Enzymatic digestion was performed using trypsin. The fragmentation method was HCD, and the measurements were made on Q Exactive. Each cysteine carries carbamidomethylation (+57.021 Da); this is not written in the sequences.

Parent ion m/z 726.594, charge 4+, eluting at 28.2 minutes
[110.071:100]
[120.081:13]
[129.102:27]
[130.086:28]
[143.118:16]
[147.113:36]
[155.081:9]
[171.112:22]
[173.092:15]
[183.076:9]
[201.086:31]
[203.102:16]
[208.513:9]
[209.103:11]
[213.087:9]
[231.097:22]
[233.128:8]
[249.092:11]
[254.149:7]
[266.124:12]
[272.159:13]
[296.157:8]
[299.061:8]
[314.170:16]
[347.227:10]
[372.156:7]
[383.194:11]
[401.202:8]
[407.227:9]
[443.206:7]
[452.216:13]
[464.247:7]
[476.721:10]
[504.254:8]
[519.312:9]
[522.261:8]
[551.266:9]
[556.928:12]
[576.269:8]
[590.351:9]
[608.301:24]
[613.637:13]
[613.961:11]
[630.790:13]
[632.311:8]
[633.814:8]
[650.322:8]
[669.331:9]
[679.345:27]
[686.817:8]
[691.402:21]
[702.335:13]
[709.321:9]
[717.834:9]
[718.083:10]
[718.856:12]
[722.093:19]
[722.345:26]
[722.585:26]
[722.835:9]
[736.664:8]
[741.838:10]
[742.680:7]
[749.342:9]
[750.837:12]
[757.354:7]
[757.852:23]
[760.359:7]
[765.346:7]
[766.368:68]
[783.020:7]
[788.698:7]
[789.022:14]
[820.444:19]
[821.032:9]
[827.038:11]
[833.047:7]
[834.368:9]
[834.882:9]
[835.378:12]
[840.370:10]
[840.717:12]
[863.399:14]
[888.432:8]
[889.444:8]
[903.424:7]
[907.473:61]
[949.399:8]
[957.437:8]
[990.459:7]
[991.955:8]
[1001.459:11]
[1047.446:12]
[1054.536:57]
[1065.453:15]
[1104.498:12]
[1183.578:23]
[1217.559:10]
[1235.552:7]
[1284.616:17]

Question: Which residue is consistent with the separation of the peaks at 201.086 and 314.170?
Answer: The distance between the peaks is 113.084, which fits the residue mass of leucine or isoleucine (L/I), 113.084.

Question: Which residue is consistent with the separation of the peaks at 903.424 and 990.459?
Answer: Peak-to-peak difference 87.035; matches serine (S), residue mass 87.032.

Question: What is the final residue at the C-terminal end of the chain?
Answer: Lysine, i.e. K.

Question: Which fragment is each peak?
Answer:
110.07	immonium H
129.10	y1-H2O
130.09	y1-NH3
143.12	LG-CO internal
147.11	y1
155.08	GP internal
171.11	LG internal
173.09	a2
183.08	b2-H2O
201.09	b2
209.10	AH internal
266.12	HQ internal
296.16	b3-H2O
314.17	b3
407.23	y3
443.21	y9-H2O++
452.22	y9++
464.25	y4
504.25	b5-H2O
522.26	b5
556.93	y15+++
608.30	y6
613.64	y17+++
632.31	b6-H2O
650.32	b6
679.35	y7
686.82	b13++
702.34	y13++
709.32	y20+++
722.09	p-H2O++++
722.35	p-NH3++++
741.84	b14-H2O++
749.34	y8-NH3
750.84	b14++
757.35	y14-H2O++
757.85	y14-NH3++
760.36	b7-H2O
766.37	y8
833.05	b24+++
834.88	y15++
835.38	b15-NH3++
840.37	y23+++
863.40	y16++
903.42	y9
957.44	b17++
990.46	y10
991.96	b18-H2O++
1047.45	b10-H2O
1065.45	b10
1104.50	y11
1217.56	b12-H2O
1235.55	b12

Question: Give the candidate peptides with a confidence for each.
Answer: EALAHQQGDDLGHQWLNSHSAGSGPYK
Certainty: confident

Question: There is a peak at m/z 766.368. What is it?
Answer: That peak, m/z 766.368, is y8: the last 8 residues (SAGSGPYK), charge 1+.

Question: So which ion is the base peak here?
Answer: m/z 110.071 is immonium H: the immonium ion of histidine.